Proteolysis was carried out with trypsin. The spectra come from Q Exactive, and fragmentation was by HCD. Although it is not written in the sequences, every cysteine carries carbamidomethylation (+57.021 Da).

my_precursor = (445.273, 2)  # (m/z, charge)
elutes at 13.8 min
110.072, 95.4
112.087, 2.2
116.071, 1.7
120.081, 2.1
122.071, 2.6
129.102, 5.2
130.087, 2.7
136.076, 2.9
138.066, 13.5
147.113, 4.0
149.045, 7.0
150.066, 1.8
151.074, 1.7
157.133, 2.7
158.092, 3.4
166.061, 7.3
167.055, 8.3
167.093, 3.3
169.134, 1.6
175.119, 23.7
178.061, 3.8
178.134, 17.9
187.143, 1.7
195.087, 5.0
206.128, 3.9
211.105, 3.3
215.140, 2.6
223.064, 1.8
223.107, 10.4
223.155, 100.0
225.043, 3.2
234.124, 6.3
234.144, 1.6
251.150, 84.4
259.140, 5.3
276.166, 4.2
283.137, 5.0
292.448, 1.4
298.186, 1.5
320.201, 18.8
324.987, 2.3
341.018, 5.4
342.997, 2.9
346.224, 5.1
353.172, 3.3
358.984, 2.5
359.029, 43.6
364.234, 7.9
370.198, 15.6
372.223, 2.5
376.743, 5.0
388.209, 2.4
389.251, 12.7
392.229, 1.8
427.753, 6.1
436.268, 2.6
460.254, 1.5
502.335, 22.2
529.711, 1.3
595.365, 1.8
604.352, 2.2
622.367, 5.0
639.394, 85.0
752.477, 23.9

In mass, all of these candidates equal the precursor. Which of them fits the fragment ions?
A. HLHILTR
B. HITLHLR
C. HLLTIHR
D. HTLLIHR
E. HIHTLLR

Option A, HLHILTR.

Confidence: 99%
Ion assignments:
175.119  y1+
276.166  y2+
389.251  y3+
502.335  y4+
639.394  y5+
320.201  y5++
752.477  y6+
376.743  y6++
251.150  b2+
388.209  b3+
158.092  y1-NH3+
259.140  y2-NH3+
372.223  y3-NH3+
622.367  y5-NH3+
370.198  b3-H2O+
223.155  a2+
436.268  prec-H2O++
187.143  internal LT-CO
215.140  internal LT
364.234  internal LHI
110.072  Imm-H
112.087  Imm-R-NH3